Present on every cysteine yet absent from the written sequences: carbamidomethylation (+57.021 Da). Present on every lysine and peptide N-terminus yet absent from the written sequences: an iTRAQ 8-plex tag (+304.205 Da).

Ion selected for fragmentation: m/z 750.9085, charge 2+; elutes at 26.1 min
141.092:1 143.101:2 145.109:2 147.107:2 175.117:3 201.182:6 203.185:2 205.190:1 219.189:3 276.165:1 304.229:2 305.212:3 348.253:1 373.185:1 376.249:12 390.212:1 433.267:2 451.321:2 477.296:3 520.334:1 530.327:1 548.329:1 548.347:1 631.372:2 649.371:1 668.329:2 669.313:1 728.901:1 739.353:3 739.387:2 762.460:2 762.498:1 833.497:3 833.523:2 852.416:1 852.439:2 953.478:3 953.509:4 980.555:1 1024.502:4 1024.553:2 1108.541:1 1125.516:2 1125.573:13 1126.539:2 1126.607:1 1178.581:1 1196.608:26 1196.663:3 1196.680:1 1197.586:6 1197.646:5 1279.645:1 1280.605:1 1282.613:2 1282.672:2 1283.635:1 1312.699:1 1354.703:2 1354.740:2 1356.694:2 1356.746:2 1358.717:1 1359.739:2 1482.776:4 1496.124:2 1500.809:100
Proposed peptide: ATATLAFMNTR, confident, 99%
Modified residues: only the fixed ones | Theoretical neutral mass: 1499.8073 Da | Precursor mass error: -3.2 ppm | Cleavages seen: 10 of 10 | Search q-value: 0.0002
Assigned peaks:
175.117: y1
276.165: y2
305.212: whole tag
348.253: a1
373.185: y3-NH3
376.249: b1
390.212: y3
477.296: b2
520.334: a3
530.327: b3-H2O
548.329: b3
631.372: b4-H2O
649.371: b4
668.329: y5
739.353: y6
762.460: b5
833.497: b6
852.439: y7
953.478: y8
980.555: b7
1024.502: y9
1108.541: y10-NH3
1125.573: y10
1500.809: precursor

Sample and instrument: The sample material stems from Arachis hypogaea. Conditions of this sample: run type: fraction series; material: shell; extract: high-pH reversed-phase peptide fraction; itraq channels: mixed treatment conditions. Enzymatic digestion was performed using trypsin. The experiment used TripleTOF 5600 as its mass spectrometer.